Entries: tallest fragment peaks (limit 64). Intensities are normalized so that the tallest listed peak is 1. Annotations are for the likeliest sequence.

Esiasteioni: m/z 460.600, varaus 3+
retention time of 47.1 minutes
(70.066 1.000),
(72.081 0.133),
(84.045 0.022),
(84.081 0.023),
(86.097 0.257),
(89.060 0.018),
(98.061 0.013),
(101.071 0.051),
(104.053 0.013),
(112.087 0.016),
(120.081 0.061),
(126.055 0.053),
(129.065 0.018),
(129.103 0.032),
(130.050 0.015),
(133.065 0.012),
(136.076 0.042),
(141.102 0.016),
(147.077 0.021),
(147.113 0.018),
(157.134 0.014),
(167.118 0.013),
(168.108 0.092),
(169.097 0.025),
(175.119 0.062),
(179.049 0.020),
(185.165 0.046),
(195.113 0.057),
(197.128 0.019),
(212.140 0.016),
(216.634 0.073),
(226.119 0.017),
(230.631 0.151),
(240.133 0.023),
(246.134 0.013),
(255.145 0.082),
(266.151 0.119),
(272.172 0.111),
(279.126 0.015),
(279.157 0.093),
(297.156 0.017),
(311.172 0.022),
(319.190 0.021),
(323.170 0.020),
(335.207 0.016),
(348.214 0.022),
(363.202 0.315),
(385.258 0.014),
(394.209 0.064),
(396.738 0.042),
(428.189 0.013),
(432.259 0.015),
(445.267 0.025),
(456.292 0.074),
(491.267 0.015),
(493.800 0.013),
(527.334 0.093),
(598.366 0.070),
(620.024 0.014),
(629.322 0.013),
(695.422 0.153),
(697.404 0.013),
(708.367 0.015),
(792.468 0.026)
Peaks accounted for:
imm P 70.066
int(PPAP) 363.202
imm L/I 86.097
y7 695.422
int(APP) 266.151
y2 272.172
y5 527.334
y2-NH3 255.145
y4 456.292
y6 598.366
b5 394.209
y1 175.119
int(PP) 195.113
a2 101.071
y8(2+) 396.738
y8 792.468
y9(2+) 445.267
int(AP) 169.097
int(PAA) 240.133
int(PAAA) 311.172
y7(2+) 348.214
b4 323.170
b2 129.065
b3 226.119
imm R-NH3 112.087
int(AP-CO) 141.102
b6 491.267
y3 385.258
int(PP-CO) 167.118
y10(2+) 493.800
Call: GAPPAPPPPAAALPR, probability 0.99
Mods: none; Formula: C64H102N18O16; Backbone bonds with an ion: 13 of 14; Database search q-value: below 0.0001; Residues whose order the peaks leave open: G1-A2

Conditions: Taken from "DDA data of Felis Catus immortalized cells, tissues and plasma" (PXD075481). The sample analysed here came from Felis catus. Recorded for this sample: material: brain tissue; health: healthy. enzyme=trypsin. Recorded with HCD fragmentation (instrument: Q Exactive HF).